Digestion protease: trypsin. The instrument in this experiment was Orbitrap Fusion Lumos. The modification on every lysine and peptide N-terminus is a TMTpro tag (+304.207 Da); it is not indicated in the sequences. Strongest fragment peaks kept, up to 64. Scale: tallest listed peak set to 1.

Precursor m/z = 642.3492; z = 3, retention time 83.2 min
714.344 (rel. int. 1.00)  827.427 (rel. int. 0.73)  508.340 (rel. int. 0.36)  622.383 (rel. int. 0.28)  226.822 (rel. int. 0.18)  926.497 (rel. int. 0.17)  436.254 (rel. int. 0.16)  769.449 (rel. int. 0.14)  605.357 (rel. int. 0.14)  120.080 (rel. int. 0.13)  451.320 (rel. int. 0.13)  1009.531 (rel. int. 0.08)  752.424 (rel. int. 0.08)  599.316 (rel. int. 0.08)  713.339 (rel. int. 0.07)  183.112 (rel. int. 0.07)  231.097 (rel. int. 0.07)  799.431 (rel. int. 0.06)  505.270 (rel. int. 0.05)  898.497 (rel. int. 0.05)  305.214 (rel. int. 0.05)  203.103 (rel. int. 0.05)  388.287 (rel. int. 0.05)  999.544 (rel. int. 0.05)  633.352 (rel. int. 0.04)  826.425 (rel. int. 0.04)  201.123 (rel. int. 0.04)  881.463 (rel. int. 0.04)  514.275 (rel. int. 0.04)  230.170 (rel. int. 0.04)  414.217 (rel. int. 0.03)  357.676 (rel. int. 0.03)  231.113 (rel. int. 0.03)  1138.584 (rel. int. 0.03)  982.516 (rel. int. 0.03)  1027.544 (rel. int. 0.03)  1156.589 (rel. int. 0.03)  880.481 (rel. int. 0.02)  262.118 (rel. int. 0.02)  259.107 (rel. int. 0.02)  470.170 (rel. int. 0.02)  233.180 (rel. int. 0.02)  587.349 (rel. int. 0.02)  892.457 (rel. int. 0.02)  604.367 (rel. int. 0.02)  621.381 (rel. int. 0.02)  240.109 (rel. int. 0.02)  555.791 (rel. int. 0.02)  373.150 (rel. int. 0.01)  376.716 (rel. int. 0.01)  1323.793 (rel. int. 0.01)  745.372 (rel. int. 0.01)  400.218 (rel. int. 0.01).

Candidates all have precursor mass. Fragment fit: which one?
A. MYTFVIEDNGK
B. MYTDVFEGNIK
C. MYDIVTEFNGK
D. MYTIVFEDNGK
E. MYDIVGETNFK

Chosen: C (MYDIVTEFNGK). Number of matched b and y ions: 5 for A, 3 for B, 13 for C, 5 for D and 7 for E.

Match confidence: almost certain
Labelled peaks: b3 (714.34), b4 (827.43), y2 (508.34), y3 (622.38), b5 (926.50), b1 (436.25), y4 (769.45), y3-17 (605.36), Imm-F (120.08), y1 (451.32), b6-18 (1009.53), y4-17 (752.42), b2 (599.32), int(VT-18) (183.11), int(TE) (231.10), a4 (799.43), y5 (898.50), cleaved tag (305.21), int(TE-28) (203.10), y6 (999.54), int(VT) (201.12), y5-17 (881.46), b7-18 (1138.58), y6-17 (982.52), b6 (1027.54), b7 (1156.59), y5-18 (880.48), int(FN) (262.12), y4-17^2 (376.72)